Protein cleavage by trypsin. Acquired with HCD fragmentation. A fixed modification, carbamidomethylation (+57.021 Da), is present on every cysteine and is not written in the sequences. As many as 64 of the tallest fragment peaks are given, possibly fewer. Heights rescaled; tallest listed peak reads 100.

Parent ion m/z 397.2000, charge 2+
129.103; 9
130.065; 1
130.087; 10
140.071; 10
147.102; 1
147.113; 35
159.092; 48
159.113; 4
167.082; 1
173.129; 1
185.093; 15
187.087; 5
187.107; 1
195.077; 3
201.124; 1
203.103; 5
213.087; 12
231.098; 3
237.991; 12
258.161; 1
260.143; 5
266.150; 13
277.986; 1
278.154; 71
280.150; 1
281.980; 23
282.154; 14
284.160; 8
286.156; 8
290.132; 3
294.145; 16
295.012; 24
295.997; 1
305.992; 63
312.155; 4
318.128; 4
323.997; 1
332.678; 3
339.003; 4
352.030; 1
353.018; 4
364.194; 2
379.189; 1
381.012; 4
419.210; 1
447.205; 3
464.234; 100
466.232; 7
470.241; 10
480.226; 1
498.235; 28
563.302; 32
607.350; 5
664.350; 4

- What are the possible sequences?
  ETVWMK
P(correct): 99%

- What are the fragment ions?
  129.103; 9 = y1-H2O
130.065; 1 = n/a
130.087; 10 = y1-NH3
140.071; 10 = n/a
147.102; 1 = n/a
147.113; 35 = y1
159.092; 48 = imm(W)
159.113; 4 = n/a
167.082; 1 = n/a
173.129; 1 = internal TV-CO
185.093; 15 = n/a
187.087; 5 = n/a
187.107; 1 = n/a
195.077; 3 = n/a
201.124; 1 = internal TV
203.103; 5 = a2
213.087; 12 = b2-H2O
231.098; 3 = b2
237.991; 12 = n/a
258.161; 1 = internal VW-CO
260.143; 5 = y2-H2O
266.150; 13 = n/a
277.986; 1 = n/a
278.154; 71 = y2
280.150; 1 = n/a
281.980; 23 = n/a
282.154; 14 = y4²⁺
284.160; 8 = n/a
286.156; 8 = internal VW
290.132; 3 = internal WM-CO
294.145; 16 = n/a
295.012; 24 = n/a
295.997; 1 = n/a
305.992; 63 = n/a
312.155; 4 = b3-H2O
318.128; 4 = internal WM
323.997; 1 = n/a
332.678; 3 = y5²⁺
339.003; 4 = n/a
352.030; 1 = n/a
353.018; 4 = n/a
364.194; 2 = n/a
379.189; 1 = n/a
381.012; 4 = n/a
419.210; 1 = n/a
447.205; 3 = y3-NH3
464.234; 100 = y3
466.232; 7 = n/a
470.241; 10 = n/a
480.226; 1 = n/a
498.235; 28 = b4-H2O
563.302; 32 = y4
607.350; 5 = n/a
664.350; 4 = y5

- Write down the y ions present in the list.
  y1, y2, y3, y4 and y5.

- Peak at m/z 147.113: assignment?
  m/z 147.113 is assigned as y1, that is, the last residue (K), charge 1+.